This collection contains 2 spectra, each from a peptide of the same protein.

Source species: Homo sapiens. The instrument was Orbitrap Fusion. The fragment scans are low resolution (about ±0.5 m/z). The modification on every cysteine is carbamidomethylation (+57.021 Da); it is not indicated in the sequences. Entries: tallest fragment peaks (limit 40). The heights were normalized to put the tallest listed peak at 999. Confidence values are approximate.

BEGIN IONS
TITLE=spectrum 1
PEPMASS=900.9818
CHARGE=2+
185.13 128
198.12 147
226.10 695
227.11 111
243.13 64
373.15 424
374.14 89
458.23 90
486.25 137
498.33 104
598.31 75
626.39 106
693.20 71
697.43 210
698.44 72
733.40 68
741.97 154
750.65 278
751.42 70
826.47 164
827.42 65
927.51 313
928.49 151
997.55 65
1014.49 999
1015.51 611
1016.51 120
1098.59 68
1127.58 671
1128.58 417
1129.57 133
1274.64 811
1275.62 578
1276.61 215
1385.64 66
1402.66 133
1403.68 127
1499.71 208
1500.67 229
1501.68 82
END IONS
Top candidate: LGMPQFLSTEAQSLLR[Label:13C(6)15N(4)], probability 99%
Peak labels: 185.13 y1, 498.33 y4, 626.39 y5, 697.43 y6, 826.47 y7, 927.51 y8, 1014.49 y9, 1127.58 y10, 1274.64 y11, 1402.66 y12, 1499.71 y13, 750.65 y13(2+), 997.55 y9-17, 1385.64 y12-17, 698.44 y6 iso1, 827.42 y7 iso1, 928.49 y8 iso1, 1015.51 y9 iso1, 1128.58 y10 iso1, 1275.62 y11 iso1, 1403.68 y12 iso1, 1500.67 y13 iso1

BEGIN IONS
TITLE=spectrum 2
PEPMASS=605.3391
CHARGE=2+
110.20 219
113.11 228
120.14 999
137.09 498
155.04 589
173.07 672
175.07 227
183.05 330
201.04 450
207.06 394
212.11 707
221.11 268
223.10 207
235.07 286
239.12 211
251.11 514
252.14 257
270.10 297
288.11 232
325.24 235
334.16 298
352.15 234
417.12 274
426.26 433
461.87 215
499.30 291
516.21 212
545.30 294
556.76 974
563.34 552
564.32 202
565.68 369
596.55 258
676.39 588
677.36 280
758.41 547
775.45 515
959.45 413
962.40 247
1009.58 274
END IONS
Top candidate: EASFVLHTIGK[Label:13C(6)15N(2)], probability 99%
Peak labels: 155.04 y1, 212.11 y2, 325.24 y3, 426.26 y4, 563.34 y5, 676.39 y6, 775.45 y7, 461.87 y8(2+), 1009.58 y9, 201.04 b2, 288.11 b3, 137.09 y1-18, 545.30 y5-18, 183.05 b2-18, 270.10 b3-18, 417.12 b4-18, 516.21 b5-18, 173.07 a2, 596.55 prec-18(2+), 110.20 Imm-H, 120.14 Imm-F, 564.32 y5 iso1, 677.36 y6 iso1

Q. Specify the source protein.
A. Ribosomal protein S6 kinase alpha-1 (RPS6KA1, Q15418).

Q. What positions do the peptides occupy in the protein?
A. LGMPQFLSTEAQSLLR (279-294), EASFVLHTIGK (511-521).

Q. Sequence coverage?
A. They cover 4% of the protein, 27 of its 735 residues.